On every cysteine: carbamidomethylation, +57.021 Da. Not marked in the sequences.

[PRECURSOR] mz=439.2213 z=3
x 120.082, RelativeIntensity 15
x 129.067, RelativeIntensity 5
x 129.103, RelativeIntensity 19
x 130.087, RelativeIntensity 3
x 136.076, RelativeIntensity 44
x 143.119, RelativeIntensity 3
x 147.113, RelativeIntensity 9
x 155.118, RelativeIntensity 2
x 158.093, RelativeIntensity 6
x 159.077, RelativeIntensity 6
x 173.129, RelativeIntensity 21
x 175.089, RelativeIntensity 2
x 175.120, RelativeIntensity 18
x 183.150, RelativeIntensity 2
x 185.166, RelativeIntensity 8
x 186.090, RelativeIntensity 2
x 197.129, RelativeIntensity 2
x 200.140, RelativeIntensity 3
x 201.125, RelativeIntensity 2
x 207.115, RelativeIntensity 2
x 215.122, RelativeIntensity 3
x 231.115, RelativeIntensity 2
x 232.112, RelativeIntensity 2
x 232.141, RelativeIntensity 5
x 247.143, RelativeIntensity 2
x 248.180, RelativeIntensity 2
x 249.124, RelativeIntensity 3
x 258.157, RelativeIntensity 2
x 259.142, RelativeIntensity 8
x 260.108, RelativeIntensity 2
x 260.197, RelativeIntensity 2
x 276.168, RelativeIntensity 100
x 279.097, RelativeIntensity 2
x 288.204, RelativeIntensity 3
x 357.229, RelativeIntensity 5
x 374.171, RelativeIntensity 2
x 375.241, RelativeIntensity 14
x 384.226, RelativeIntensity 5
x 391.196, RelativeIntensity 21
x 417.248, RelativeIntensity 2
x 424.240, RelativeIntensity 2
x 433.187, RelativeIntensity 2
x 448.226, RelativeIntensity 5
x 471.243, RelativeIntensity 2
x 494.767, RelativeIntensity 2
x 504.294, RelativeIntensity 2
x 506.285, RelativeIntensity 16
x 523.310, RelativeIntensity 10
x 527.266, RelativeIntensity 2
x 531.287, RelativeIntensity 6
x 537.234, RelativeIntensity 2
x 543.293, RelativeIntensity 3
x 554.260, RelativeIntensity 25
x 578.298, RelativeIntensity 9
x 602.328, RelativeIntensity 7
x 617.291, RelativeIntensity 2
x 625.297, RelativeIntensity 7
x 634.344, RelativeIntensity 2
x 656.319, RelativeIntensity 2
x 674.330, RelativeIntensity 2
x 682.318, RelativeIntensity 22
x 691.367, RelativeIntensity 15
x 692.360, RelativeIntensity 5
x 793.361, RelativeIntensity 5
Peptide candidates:
1) KFVMQGAYDTR, 99%
Molecular formula: C58H90N16O17S
Observed mass: 1314.642 Da
Fragment assignments: immonium F (120.082), GA internal (129.067), immonium Y (136.076), y1-NH3 (158.093), y1 (175.120), QG internal (186.090), MQ-CO internal (232.112), a2 (248.180), y2-H2O (258.157), b2-NH3 (259.142), MQ internal (260.108), YD internal (279.097), b3-H2O (357.229), y3-NH3 (374.171), b3 (375.241), y3 (391.196), b4 (506.285), y4-NH3 (537.234), y4 (554.260), y5 (625.297), b5 (634.344), b6-NH3 (674.330), y6 (682.318), b6 (691.367)

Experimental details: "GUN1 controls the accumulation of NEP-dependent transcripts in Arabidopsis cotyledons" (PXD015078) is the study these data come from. The biological material was derived from Arabidopsis thaliana. Conditions of this sample: strain: Col-0; genotype: wild type; material: seedlings (cotyledons); treatment: lincomycin; time: 6 days after sowing; extract: soluble protein fraction. Proteins were cut into peptides with trypsin. Note that the instrument was Q Exactive.